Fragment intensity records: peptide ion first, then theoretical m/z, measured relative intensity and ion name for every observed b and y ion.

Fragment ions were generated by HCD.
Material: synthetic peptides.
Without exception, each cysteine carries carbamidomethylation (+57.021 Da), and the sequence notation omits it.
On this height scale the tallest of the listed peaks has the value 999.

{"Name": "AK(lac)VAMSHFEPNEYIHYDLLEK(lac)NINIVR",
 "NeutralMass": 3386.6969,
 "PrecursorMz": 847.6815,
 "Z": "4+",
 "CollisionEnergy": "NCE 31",
 "mz_values": [175.119,272.160,274.187,371.229,387.271,442.266,501.314,526.242,537.258,614.398,728.441,849.962,928.557,995.462,1052.975,1057.600,1073.508,1109.517,1158.105,1230.581,1296.161,1387.660,1561.858],
 "intensity_values": [67,999,178,107,136,34,769,149,153,27,114,197,154,84,157,192,54,444,204,55,62,229,58],
 "ion": ["y1","b2","y2","b3","y3","b4","y4","b13 3+","b9 2+","y5","y6","y13 2+","y7","b16 2+","b17 2+","y8","b9","b18 2+","y18 2+","b20 2+","y20 2+","b22 2+","y12"]}

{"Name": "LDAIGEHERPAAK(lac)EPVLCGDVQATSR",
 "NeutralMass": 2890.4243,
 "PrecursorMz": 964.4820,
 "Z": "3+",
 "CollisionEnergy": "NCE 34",
 "mz_values": [175.119,229.118,300.155,363.199,434.236,562.294,595.302,630.820,661.363,730.878,736.362,776.390,795.400,833.411,843.926,865.405,893.460,950.002,1021.506,1106.526,1189.596,1205.594,1240.103,1260.633,1332.164,1460.749,1589.792],
 "intensity_values": [400,620,969,56,181,250,67,97,791,401,110,173,818,999,376,77,295,101,254,86,69,159,150,220,802,151,330],
 "ion": ["y1","b2","b3","y3","y4","y5","b11 2+","b12 2+","y6","b13 2+","b7","y7","b14 2+","y8","b15 2+","b8","b16 2+","b17 2+","b9","y10","b11","y11","y22 2+","b12","y24 2+","b13","b14"]}

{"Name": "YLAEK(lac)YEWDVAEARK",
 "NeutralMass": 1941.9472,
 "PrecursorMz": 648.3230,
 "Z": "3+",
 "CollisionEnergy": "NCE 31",
 "mz_values": [147.113,252.150,277.155,287.669,303.214,337.203,348.192,374.251,394.717,477.234,485.232,487.756,503.294,552.278,574.331,633.809,635.785,673.399,677.350,733.867,788.426,798.389,833.907,840.414,890.449,969.456,974.505,1103.548,1155.536,1266.611,1270.563,1369.631,1466.727],
 "intensity_values": [154,78,825,140,131,107,155,439,56,60,78,160,433,59,999,128,22,586,123,421,559,311,869,85,100,67,701,486,39,393,15,8,27],
 "ion": ["y1","y4 2+","b2","y5 2+","y2","y6 2+","b3","y3","y7 2+","b4","b7 2+","y8 2+","y4","y9 2+","y5","y10 2+","b9 2+","y6","b5","y11 2+","y7","y12 2+","y13 2+","b6","y14 2+","b7","y8","y9","b8","y10","b9","b10","y11"]}

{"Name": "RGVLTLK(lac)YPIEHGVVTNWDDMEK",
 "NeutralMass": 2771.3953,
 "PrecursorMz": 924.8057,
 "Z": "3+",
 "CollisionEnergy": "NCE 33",
 "mz_values": [147.113,157.103,204.102,276.155,407.196,522.223,637.250,823.329,937.372,975.544,1038.420,1068.584,1137.488,1174.067,1280.144],
 "intensity_values": [773,198,79,573,983,999,662,398,394,275,679,95,746,533,137],
 "ion": ["y1","b3 2+","y3 2+","y2","y3","y4","y5","y6","y7","b17 2+","y8","b18 2+","y9","y19 2+","y21 2+"]}

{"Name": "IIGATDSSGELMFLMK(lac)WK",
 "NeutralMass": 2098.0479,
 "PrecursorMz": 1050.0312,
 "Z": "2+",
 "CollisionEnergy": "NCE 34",
 "mz_values": [147.113,227.175,284.197,333.192,533.308,664.349,777.433,924.501,1055.542,1168.626,1354.690,1441.722,1528.754,1744.828],
 "intensity_values": [420,452,717,462,999,745,322,449,381,328,402,173,296,167],
 "ion": ["y1","b2","b3","y2","y3","y4","y5","y6","y7","y8","y10","y11","y12","y14"]}

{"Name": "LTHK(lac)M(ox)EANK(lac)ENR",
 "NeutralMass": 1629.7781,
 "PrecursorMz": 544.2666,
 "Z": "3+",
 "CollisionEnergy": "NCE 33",
 "mz_values": [175.119,289.162,309.664,350.178,366.685,414.700,418.204,552.314,618.321,699.349,732.363,803.401,828.392,899.429,932.443,1013.472],
 "intensity_values": [189,430,91,222,94,331,582,229,596,206,999,213,214,106,105,89],
 "ion": ["y1","y2","y4 2+","b5 2+","y5 2+","b6 2+","y3","b4","y4","b5","y5","y6","b6","b7","y7","b8"]}

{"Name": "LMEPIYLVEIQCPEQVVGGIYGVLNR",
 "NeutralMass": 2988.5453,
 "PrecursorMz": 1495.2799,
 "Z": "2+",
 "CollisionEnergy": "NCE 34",
 "mz_values": [175.119,289.162,374.174,402.246,721.399,948.526,1047.595,1500.817,1660.848],
 "intensity_values": [411,300,500,344,593,894,444,999,364],
 "ion": ["y1","y2","b3","y3","y6","y9","y10","y14","y15"]}

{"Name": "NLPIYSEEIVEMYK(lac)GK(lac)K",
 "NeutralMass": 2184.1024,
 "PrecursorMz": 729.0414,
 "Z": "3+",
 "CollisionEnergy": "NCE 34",
 "mz_values": [147.113,228.134,325.187,347.229,384.219,404.250,438.271,601.334,604.366,767.430,898.470,946.452,1027.513,1059.536,1126.581,1239.665,1368.708,1497.750,1584.783,1747.846],
 "intensity_values": [321,459,145,215,98,963,74,47,668,836,713,260,999,120,772,187,119,65,136,185],
 "ion": ["y1","b2","b3","y2","y5 2+","y3","b4","b5","y4","y5","y6","b8","y7","b9","y8","y9","y10","y11","y12","y13"]}

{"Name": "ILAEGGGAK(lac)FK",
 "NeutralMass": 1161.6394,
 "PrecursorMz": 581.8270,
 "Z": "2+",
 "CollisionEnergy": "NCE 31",
 "mz_values": [147.113,227.175,294.181,298.213,311.682,340.192,368.703,427.255,468.743,494.297,508.774,525.285,541.298,565.334,622.356,679.377,736.399,865.441,869.473,936.479,1016.541,1049.563],
 "intensity_values": [52,700,87,169,8,4,15,19,13,113,2,11,1,37,57,103,588,306,1,999,1,120],
 "ion": ["y1","b2","y2","b3","y5 2+","y6 2+","y7 2+","b4","y9 2+","y3","b10 2+","y10 2+","b6","y4","y5","y6","y7","y8","b9","y9","b10","y10"]}

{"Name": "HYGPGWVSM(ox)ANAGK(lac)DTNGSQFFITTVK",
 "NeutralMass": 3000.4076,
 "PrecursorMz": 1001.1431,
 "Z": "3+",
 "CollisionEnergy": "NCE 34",
 "mz_values": [147.113,246.181,301.130,347.229,349.656,358.151,448.277,512.225,561.361,698.305,708.429,797.373,855.497,884.405,983.556,1031.440,1102.477,1127.609,1216.520,1241.652,1287.557,1342.700,1457.727],
 "intensity_values": [581,298,543,466,114,151,999,219,463,476,322,765,450,267,158,120,156,419,204,413,155,196,251],
 "ion": ["y1","y2","b2","y3","b6 2+","b3","y4","b5","y5","b6","y6","b7","y7","b8","y8","b9","b10","y10","b11","y11","b12","y12","y13"]}

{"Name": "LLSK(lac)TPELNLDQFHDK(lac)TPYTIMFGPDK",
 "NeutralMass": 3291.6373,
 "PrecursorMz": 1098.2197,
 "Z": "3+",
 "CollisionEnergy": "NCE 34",
 "mz_values": [147.113,227.175,314.207,359.193,416.214,563.282,615.371,694.323,807.407,908.455,1168.571,1170.054,1226.596,1269.618,1339.644,1469.734,1533.742,1584.761,1721.820],
 "intensity_values": [221,389,124,557,999,715,117,737,155,204,779,128,160,266,500,185,137,216,158],
 "ion": ["y1","b2","b3","y3","y4","y5","b5","y6","y7","y8","y10","y19 2+","y20 2+","y11","y22 2+","y12","y25 2+","y13","y14"]}

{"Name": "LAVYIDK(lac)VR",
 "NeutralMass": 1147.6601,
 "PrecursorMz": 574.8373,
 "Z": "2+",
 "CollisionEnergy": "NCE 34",
 "mz_values": [175.119,185.128,274.187,284.197,351.711,433.243,447.260,474.303,589.330,702.414,865.478,964.546,1035.583],
 "intensity_values": [115,556,42,148,9,13,21,209,423,664,999,421,187],
 "ion": ["y1","b2","y2","b3","y5 2+","y6 2+","b4","y3","y4","y5","y6","y7","y8"]}

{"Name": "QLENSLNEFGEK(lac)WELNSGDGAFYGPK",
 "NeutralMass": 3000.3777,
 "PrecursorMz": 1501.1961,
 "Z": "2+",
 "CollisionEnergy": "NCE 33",
 "mz_values": [147.113,242.150,244.166,301.187,464.250,611.319,682.356,739.377,911.426,998.458,1112.501,1225.585,1354.627,1540.707,1926.887],
 "intensity_values": [171,130,365,999,620,362,154,750,641,446,556,384,559,410,227],
 "ion": ["y1","b2","y2","y3","y4","y5","y6","y7","y9","y10","y11","y12","y13","y14","y17"]}